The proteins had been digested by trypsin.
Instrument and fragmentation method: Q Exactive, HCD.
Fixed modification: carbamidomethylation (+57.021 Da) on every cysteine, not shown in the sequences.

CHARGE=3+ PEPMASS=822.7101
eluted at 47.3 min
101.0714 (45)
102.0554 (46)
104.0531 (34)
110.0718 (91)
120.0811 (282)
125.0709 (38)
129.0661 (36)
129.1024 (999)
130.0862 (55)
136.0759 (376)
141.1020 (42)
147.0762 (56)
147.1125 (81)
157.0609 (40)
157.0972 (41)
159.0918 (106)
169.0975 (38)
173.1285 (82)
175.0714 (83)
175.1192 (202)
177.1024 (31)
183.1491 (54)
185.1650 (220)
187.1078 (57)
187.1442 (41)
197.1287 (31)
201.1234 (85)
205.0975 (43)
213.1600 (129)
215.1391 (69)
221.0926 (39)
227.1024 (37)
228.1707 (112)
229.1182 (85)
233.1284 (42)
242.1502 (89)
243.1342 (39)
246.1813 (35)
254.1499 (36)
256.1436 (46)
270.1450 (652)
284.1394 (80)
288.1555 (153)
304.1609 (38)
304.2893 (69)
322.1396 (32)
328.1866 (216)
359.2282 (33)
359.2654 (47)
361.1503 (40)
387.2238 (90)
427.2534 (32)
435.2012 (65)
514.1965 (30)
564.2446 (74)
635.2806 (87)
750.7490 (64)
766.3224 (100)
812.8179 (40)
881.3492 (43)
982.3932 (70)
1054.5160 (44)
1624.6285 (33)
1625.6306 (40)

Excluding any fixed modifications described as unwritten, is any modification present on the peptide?
No, there is none to report.

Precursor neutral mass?
The m/z less the proton mass (1.00728), all multiplied by 3, is 2465.108 Da.

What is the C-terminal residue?
That is arginine (R).

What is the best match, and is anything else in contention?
{"SSIVLDVKPWDDETDMAEMER": "99%"}

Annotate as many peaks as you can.
102.0554	imm. E
104.0531	imm. M
147.0762	a2
157.0609	b2-H2O
159.0918	imm. W
175.0714	b2
175.1192	y1
270.1450	b3-H2O
288.1555	b3
304.1609	y2
328.1866	internal VLD
359.2282	a4
387.2238	b4
427.2534	internal VLDV
435.2012	y3
514.1965	internal PWDD
564.2446	y4
635.2806	y5
766.3224	y6
812.8179	y13++
881.3492	y7
982.3932	y8
1624.6285	y13
1625.6306	y13 isotope

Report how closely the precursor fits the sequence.
The theoretical value, m/z 822.7103, yields a relative error of -0.2 ppm.

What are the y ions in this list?
y1, y2, y3, y4, y5, y6, y7, y8 and y13.